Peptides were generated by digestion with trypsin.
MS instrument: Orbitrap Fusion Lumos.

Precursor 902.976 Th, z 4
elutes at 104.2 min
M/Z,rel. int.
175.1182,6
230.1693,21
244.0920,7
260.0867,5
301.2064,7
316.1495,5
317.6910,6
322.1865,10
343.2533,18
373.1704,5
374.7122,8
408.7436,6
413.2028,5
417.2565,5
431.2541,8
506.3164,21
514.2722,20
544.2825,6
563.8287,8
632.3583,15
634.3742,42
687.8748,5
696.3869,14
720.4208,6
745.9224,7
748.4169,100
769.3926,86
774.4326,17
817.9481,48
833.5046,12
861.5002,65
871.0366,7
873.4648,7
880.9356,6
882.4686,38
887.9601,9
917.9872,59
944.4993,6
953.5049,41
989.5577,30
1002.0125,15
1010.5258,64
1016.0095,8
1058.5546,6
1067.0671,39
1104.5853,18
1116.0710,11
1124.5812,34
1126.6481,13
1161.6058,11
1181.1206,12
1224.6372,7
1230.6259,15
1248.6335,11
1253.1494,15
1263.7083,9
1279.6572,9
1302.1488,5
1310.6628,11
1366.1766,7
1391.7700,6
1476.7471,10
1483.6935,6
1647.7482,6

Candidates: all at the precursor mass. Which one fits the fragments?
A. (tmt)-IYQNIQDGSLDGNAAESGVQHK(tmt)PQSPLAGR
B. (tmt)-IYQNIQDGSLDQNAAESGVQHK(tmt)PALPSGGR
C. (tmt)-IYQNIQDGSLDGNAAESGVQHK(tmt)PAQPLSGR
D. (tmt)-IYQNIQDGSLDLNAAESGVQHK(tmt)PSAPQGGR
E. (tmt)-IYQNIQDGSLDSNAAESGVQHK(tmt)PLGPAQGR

Candidate D: (tmt)-IYQNIQDGSLDLNAAESGVQHK(tmt)PSAPQGGR.

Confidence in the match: 99%
Peak annotations: y1 (175.1182), y5 (514.2722), y8 (769.3926), y9 (1126.6481), y9^2 (563.8287), y10 (1263.7083), y10^2 (632.3583), y11 (1391.7700), y11^2 (696.3869), y12^2 (745.9224), y13^2 (774.4326), y14^2 (817.9481), y15^2 (882.4686), y16^2 (917.9872), y17^2 (953.5049), y18^2 (1010.5258), y19^2 (1067.0671), y20^2 (1124.5812), y21^2 (1181.1206), y22^2 (1224.6372), y23^2 (1253.1494), y24^2 (1310.6628), b1 (343.2533), b2 (506.3164), b3 (634.3742), b4 (748.4169), b5 (861.5002), b6 (989.5577), b7 (1104.5853), b8 (1161.6058), b9 (1248.6335), b11 (1476.7471), y11-NH3^2 (687.8748), y15-H2O^2 (873.4648), y17-H2O^2 (944.4993), y18-NH3^2 (1002.0125), y19-NH3^2 (1058.5546), y20-NH3^2 (1116.0710), y24-NH3^2 (1302.1488), y25-NH3^2 (1366.1766), b9-H2O (1230.6259), a4 (720.4208), a5 (833.5046), QD internal (244.0920), DGS internal (260.0867), SLD internal (316.1495), DGSL internal (373.1704), intact tag (230.1693)